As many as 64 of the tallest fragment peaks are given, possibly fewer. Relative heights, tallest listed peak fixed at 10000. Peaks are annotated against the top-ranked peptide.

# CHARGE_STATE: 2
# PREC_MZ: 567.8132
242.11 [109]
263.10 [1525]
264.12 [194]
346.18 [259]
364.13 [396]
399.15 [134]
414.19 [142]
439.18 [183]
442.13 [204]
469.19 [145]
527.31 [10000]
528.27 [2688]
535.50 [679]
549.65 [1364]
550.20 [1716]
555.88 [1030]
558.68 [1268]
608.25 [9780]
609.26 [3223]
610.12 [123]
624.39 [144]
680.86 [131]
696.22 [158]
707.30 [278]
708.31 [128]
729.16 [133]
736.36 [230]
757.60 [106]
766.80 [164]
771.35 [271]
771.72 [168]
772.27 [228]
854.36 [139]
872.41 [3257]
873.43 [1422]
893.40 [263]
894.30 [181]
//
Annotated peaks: 527.31 b5 | 608.25 y5 | 872.41 b8 | 609.26 y5 13C | 528.27 b5 13C | 263.10 y2 | 873.43 b8 13C | 558.68 precursor-H2O^2 | 364.13 y3 | 707.30 y6 | 771.35 b7 | 893.40 y8 | 346.18 y3-H2O | 894.30 y8 13C | 708.31 y6 13C
Top candidate: LKDAVPFTPF 99%
Mods: none
Share of listed intensity explained: 82%
Backbone bonds with an ion: 5 of 9
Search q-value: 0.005
Protein: RNA polymerase II transcription factor B subunit 3 (TFB3, Q03290)
Residues: 251-260
Measured neutral mass: 1133.612 Da
Specificity: one end was not made by the enzyme

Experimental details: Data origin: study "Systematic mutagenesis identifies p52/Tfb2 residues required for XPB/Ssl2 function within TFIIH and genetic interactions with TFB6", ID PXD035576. The sample was sourced from Saccharomyces cerevisiae. Sample conditions: material: Rad3-protein A immunoprecipitate (TFIIH) from whole-cell extract; medium: CSM minus leucine; extract: IgG pull-down, TEV elution, trypsin digest. Digestion protease: trypsin. Acquisition instrument: Orbitrap Eclipse. Fragment masses are of low resolution, good to about 0.5 m/z.